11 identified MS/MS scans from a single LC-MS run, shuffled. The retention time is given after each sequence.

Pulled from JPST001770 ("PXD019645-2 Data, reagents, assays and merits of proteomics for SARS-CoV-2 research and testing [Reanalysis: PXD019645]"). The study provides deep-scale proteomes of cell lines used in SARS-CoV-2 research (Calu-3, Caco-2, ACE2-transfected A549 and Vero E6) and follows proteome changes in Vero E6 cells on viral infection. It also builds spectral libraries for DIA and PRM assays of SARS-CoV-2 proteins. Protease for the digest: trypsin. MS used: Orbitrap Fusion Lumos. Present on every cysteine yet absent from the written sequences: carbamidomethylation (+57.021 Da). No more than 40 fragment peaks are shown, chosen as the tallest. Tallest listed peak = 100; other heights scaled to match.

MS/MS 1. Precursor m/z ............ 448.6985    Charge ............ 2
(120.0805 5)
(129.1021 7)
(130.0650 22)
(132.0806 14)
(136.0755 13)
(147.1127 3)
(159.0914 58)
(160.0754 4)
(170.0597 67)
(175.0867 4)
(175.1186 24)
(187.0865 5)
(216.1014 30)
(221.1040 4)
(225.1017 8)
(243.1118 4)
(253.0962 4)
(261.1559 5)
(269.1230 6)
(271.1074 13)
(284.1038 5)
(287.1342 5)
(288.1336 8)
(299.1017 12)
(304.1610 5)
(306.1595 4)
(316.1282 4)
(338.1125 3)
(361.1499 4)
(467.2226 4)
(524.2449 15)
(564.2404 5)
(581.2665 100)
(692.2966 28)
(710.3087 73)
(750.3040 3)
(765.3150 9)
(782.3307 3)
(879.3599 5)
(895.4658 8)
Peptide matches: {"WEGGYER": 0.99}
Annotated peaks:
imm Y 136.0755
imm W 159.0914
y1 175.1186
y2-NH3 287.1342
a2 288.1336
y2 304.1610
b2 316.1282
y3 467.2226
y4 524.2449
y5-NH3 564.2404
y5 581.2665
y6-H2O 692.2966
y6 710.3087
Recorded at 5.2 min

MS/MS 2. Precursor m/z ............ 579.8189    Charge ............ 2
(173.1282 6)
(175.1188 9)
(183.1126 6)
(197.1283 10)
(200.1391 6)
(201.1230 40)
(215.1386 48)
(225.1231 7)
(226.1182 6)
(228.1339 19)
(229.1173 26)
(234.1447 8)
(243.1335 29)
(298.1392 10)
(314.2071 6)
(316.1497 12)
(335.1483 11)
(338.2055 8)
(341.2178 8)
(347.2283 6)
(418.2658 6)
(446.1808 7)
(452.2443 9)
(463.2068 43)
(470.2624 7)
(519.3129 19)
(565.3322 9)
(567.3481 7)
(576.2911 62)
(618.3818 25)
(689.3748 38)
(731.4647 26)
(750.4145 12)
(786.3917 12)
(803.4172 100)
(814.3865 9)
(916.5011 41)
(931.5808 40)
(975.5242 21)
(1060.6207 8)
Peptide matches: {"ELINLIQCR": 0.99}
Annotated peaks:
y1 175.1188
internal-IN-CO 200.1391
a2 215.1386
b2-H2O 225.1231
internal-IN 228.1339
b2 243.1335
y2 335.1483
b3-H2O 338.2055
internal-LIN 341.2178
y3-NH3 446.1808
b4-H2O 452.2443
y3 463.2068
b4 470.2624
b5-H2O 565.3322
y4 576.2911
y5 689.3748
y6-NH3 786.3917
y6 803.4172
y7 916.5011
Recorded at 12.0 min

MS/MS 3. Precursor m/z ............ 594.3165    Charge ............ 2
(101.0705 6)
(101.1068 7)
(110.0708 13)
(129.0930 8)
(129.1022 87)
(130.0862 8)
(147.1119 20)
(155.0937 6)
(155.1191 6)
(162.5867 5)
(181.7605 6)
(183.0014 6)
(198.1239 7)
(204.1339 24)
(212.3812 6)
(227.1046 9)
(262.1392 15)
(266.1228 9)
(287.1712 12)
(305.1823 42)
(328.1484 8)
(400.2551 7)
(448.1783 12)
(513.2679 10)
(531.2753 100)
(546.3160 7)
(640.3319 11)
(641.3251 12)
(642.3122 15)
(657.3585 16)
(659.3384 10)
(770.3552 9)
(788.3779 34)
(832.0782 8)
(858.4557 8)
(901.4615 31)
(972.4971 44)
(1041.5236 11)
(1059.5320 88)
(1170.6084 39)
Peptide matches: {"KSALEQPETGK": 0.99}
Annotated peaks:
imm Q 101.0705
a1 101.1068
y1-H2O 129.1022
y1-NH3 130.0862
y1 147.1119
b2-H2O 198.1239
y2 204.1339
internal-PE 227.1046
b3 287.1712
y3 305.1823
internal-PET 328.1484
b4 400.2551
y5-H2O 513.2679
y5 531.2753
b6-NH3 640.3319
y6-H2O 641.3251
y6-NH3 642.3122
b6 657.3585
y6 659.3384
y7 788.3779
y8 901.4615
y9 972.4971
b10 1041.5236
y10 1059.5320
Recorded at 2.9 min

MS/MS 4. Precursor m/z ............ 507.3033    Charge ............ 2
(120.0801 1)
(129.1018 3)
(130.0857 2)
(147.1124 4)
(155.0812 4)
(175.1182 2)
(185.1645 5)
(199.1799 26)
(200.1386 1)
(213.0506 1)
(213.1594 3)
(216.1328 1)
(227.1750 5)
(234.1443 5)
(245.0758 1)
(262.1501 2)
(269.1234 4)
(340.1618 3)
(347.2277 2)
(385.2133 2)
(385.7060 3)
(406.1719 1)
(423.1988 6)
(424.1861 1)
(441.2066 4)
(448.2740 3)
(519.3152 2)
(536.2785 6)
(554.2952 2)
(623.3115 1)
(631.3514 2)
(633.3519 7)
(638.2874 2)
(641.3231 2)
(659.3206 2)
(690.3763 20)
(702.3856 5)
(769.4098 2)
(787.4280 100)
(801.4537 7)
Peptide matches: {"LLPGNATISK": 0.99}
Annotated peaks:
y1-H2O 129.1018
y1-NH3 130.0857
y1 147.1124
internal-PG 155.0812
a2 199.1799
y2-H2O 216.1328
b2 227.1750
y2 234.1443
internal-PGN 269.1234
internal-PGNA 340.1618
y3 347.2277
y8-H2O 2+ 385.2133
y8-NH3 2+ 385.7060
internal-PGNAT 441.2066
y4 448.2740
y5 519.3152
internal-PGNATI 554.2952
y6 633.3519
y7 690.3763
y8 787.4280
Recorded at 7.4 min

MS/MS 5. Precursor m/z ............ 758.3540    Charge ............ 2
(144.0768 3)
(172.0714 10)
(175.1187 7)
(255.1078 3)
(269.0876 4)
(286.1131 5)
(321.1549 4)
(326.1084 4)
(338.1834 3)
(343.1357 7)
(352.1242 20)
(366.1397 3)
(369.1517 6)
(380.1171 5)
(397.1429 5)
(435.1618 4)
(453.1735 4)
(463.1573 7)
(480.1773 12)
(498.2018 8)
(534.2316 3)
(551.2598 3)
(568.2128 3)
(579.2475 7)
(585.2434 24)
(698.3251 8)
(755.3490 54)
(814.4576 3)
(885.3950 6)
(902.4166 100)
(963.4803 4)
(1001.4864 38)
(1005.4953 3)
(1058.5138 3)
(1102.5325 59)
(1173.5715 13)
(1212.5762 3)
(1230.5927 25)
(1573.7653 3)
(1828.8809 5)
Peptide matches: {"NGNGATVFGISCYR": 0.99}
Annotated peaks:
a2 144.0768
b2 172.0714
y1 175.1187
b3-NH3 269.0876
b3 286.1131
y2-NH3 321.1549
b4-NH3 326.1084
y2 338.1834
b4 343.1357
b5-NH3 397.1429
y4-NH3 568.2128
y4 585.2434
y5 698.3251
y6 755.3490
y7-NH3 885.3950
y7 902.4166
y8 1001.4864
y9 1102.5325
y10 1173.5715
y11-H2O 1212.5762
y11 1230.5927
Recorded at 10.5 min

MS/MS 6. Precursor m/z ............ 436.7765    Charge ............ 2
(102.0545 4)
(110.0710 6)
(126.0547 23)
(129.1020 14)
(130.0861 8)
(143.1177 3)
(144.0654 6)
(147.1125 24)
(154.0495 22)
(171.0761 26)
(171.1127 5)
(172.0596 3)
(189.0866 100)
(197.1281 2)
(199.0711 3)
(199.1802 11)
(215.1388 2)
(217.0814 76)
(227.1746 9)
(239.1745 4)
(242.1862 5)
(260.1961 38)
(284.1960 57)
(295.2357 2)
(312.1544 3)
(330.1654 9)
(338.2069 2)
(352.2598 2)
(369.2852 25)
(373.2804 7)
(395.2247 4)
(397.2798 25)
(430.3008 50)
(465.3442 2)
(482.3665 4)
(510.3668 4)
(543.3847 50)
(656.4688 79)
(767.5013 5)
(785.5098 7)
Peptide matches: {"SELLGLLK": 0.99}
Annotated peaks:
imm E 102.0545
y1-H2O 129.1020
y1-NH3 130.0861
internal-LG-CO 143.1177
y1 147.1125
internal-LG 171.1127
a2 189.0866
b2-H2O 199.0711
internal-LL-CO 199.1802
b2 217.0814
internal-LL 227.1746
y2-H2O 242.1862
y2 260.1961
internal-LLG 284.1960
b3-H2O 312.1544
b3 330.1654
y3 373.2804
internal-LLGL 397.2798
y4 430.3008
y5 543.3847
y6 656.4688
y7-H2O 767.5013
y7 785.5098
Recorded at 12.7 min

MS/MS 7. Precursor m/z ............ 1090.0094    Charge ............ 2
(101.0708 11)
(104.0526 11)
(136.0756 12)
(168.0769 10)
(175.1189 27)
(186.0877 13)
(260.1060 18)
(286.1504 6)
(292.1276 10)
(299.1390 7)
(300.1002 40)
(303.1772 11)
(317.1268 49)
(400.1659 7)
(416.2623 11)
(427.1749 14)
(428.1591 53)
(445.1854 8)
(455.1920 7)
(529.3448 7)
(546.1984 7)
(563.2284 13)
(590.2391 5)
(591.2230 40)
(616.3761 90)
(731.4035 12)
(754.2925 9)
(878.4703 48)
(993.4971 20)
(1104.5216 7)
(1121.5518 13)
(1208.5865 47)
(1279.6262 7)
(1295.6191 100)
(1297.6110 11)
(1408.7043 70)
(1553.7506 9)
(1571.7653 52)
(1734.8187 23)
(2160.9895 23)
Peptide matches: {"QGMQYYLSSQDFDSLLQR": 0.99}
Annotated peaks:
a1 101.0708
imm M 104.0526
imm Y 136.0756
b2-H2O 168.0769
y1 175.1189
b2 186.0877
internal-MQ 260.1060
y2-NH3 286.1504
internal-QY 292.1276
b3-NH3 300.1002
y2 303.1772
b3 317.1268
y3 416.2623
b4-H2O 427.1749
b4-NH3 428.1591
b4 445.1854
internal-QYY 455.1920
y4 529.3448
b5-H2O 590.2391
b5-NH3 591.2230
y5 616.3761
y6 731.4035
y7 878.4703
y8 993.4971
y9-NH3 1104.5216
y9 1121.5518
y10 1208.5865
y11 1295.6191
y12 1408.7043
y13-H2O 1553.7506
y13 1571.7653
y14 1734.8187
Recorded at 15.1 min

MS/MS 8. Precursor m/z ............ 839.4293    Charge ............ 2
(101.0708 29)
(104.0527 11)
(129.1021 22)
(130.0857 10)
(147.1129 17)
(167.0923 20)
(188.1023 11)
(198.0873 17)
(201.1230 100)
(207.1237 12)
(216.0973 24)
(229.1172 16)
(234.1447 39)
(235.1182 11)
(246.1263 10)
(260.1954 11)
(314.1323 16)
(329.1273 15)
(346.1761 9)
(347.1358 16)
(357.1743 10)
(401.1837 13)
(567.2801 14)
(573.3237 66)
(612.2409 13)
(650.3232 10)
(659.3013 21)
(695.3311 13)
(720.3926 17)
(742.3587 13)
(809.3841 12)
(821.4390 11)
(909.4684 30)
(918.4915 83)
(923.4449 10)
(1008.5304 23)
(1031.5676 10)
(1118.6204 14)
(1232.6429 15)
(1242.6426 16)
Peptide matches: {"QSMVNSLPTFPTDIK": 0.99}
Annotated peaks:
a1 101.0708
imm M 104.0527
y1-H2O 129.1021
y1-NH3 130.0857
y1 147.1129
a2 188.1023
b2-H2O 198.0873
internal-SL 201.1230
b2 216.0973
internal-DI 229.1172
y2 260.1954
internal-PTD 314.1323
b3-H2O 329.1273
internal-PTF 346.1761
b3 347.1358
y5 573.3237
internal-PTFPTD 659.3013
y6 720.3926
b7-H2O 742.3587
y7 821.4390
y8 918.4915
y9 1031.5676
y10 1118.6204
y11 1232.6429
Recorded at 13.4 min

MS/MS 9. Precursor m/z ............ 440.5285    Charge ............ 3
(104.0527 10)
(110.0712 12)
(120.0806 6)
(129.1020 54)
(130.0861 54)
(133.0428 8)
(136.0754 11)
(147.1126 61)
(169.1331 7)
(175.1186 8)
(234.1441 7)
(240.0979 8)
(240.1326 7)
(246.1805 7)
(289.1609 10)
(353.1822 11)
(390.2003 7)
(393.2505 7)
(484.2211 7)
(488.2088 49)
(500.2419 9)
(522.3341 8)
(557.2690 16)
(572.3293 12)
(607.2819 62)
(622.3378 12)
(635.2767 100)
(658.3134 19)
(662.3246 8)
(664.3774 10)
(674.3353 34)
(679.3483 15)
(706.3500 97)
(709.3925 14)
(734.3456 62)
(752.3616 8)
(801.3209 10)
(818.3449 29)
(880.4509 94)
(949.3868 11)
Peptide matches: {"QEIMCTGHESK": 0.99}
Annotated peaks:
imm M 104.0527
imm H 110.0712
y1-H2O 129.1020
y1-NH3 130.0861
imm C(cam) 133.0428
y1 147.1126
y2 234.1441
b2-H2O 240.0979
b3-H2O 353.1822
b4-H2O 484.2211
y4 500.2419
y5 557.2690
y6 658.3134
y7-NH3 801.3209
y7 818.3449
y8 949.3868
Likely interfering peptide: TDRDFVK (2+), giving y2 246.1805, y3 393.2505, b4 488.2088, b5 635.2767, y5 664.3774, b6 734.3456
Recorded at 3.4 min

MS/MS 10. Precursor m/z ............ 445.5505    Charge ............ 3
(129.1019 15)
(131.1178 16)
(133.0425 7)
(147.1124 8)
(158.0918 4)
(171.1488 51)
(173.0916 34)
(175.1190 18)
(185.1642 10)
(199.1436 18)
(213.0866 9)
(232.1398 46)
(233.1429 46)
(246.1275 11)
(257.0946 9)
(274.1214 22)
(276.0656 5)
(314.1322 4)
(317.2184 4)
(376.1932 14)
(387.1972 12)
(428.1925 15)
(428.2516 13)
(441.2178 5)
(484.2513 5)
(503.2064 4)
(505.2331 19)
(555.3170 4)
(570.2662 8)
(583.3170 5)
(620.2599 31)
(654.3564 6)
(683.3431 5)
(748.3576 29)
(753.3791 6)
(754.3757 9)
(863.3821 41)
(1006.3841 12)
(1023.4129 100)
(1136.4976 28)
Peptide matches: {"VVICDKDESGGR": 0.99}
Annotated peaks:
imm C(cam) 133.0425
y1-NH3 158.0918
a2 171.1488
y1 175.1190
b2 199.1436
y2 232.1398
internal-IC-CO 246.1275
internal-IC 274.1214
internal-CD 276.0656
y4 376.1932
y9-H2O 2+ 503.2064
y5 505.2331
y6 620.2599
y7 748.3576
y8 863.3821
y9-NH3 1006.3841
y9 1023.4129
y10 1136.4976
Recorded at 3.8 min

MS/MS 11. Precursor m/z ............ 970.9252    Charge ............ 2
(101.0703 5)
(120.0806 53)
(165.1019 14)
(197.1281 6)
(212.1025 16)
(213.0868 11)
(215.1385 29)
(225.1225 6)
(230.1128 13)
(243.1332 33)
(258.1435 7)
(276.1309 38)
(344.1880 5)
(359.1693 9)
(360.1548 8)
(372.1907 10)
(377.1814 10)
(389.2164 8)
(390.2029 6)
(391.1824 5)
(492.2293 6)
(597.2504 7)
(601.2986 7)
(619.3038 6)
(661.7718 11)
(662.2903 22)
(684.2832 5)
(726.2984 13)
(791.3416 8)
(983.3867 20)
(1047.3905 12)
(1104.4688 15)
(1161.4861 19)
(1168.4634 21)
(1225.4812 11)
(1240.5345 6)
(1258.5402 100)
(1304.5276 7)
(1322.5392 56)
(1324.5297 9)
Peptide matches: {"ELFQTPGPSEESM(+15.99)TDEK": 0.99}
Annotated peaks:
imm Q 101.0703
imm F 120.0806
internal-QT-H2O 212.1025
a2 215.1385
b2-H2O 225.1225
internal-QT 230.1128
b2 243.1332
y2-H2O 258.1435
internal-FQT-H2O 359.1693
b3-H2O 372.1907
internal-FQT 377.1814
internal-LFQ 389.2164
b3 390.2029
y3 391.1824
y4 492.2293
internal-PGPSEE 597.2504
b5-H2O 601.2986
b5 619.3038
y12 2+ 661.7718
y6 726.2984
y7-CH4SO 791.3416
y10-CH4SO 1104.4688
y11-CH4SO 1161.4861
y10 1168.4634
y11 1225.4812
y12-CH4SO 1258.5402
y12-H2O 1304.5276
y12 1322.5392
Recorded at 9.3 min